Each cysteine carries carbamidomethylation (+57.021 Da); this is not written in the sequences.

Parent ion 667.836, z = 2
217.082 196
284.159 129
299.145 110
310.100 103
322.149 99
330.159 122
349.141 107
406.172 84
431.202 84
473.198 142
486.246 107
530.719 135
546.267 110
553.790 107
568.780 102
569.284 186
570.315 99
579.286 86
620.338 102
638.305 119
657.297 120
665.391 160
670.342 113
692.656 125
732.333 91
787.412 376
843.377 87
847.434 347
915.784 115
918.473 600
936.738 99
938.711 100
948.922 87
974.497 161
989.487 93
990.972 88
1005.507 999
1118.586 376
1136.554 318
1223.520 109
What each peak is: 217.082 = b2, 847.434 = y6, 918.473 = y7, 1005.507 = y8, 1118.586 = y9
Possible peptides: {"TDISANYYFIK": "fairly high"}
Calculated mass: 1333.6554 Da
Matched intensity: 37%
Source protein: TonB-dependent Receptor Plug Domain (SAMN05444388_101216, A0A1M5G1Z3)
Position in protein: 687-697

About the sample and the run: The origin of the sample is Flavobacterium johnsoniae. Sample conditions: medium: CYE medium. The proteins underwent trypsin digestion. The peptides were measured on timsTOF Pro.